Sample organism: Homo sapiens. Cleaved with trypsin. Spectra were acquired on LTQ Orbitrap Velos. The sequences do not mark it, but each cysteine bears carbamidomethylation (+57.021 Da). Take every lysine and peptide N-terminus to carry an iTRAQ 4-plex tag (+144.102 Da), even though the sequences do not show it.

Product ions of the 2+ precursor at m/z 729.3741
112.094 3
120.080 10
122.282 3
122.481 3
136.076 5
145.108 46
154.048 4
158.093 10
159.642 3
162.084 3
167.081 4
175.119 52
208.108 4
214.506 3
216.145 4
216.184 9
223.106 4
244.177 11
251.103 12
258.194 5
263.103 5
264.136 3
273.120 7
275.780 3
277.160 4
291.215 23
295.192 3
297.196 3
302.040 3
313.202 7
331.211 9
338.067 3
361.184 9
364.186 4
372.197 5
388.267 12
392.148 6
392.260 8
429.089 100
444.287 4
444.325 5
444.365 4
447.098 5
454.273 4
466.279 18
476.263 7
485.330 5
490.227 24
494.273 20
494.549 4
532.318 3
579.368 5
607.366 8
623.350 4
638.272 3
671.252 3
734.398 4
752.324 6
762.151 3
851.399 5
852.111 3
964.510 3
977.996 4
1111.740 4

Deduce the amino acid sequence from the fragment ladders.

Precursor neutral mass is 1456.734 Da (m/z 729.3741, charge state 2+).

For the y series, read from the C-terminus and start from water plus a proton (19.018):
y1 175.119: +156.101 = R
y? 361.184: +186.065 = possibly W, or A + D, or E + G (order not shown)
y? 490.227: +129.043 = E
y? 752.324: +262.097 = possibly D + F, or M + M (order not shown)
y? 851.399: +99.075 = V
Taking the last y ion from MH+ leaves 606.34 = a gap (residues unknown)

Reading from the N-terminal end, the b series starts at a proton (1.007):
b1 244.177: +243.170 = V with the terminal +144.10
b2 331.211: +87.034 = S
b3 494.273: +163.062 = Y
b4 607.366: +113.093 = L/I

Result: VSYLV<262.097>E<186.065>R, incomplete where a mass is shown. L = Leu or Ile.

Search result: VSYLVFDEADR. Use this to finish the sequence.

FD weighs 262.095, for the gap of 262.097.
AD weighs 186.064, for the gap of 186.065.
Total: 1456.732 Da calculated, 1456.734 Da from the precursor.

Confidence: very strong
Peak annotations:
- 120.080: immonium F
- 136.076: immonium Y
- 158.093: y1-NH3+
- 175.119: y1+
- 216.184: a1+
- 244.177: b1+
- 273.120: y2-NH3+
- 313.202: b2-H2O+
- 331.211: b2+
- 361.184: y3+
- 364.186: SYL internal
- 392.148: FDE internal
- 466.279: a3+
- 476.263: b3-H2O+
- 490.227: y4+
- 494.273: b3+
- 579.368: a4+
- 607.366: b4+
- 752.324: y6+
- 851.399: y7+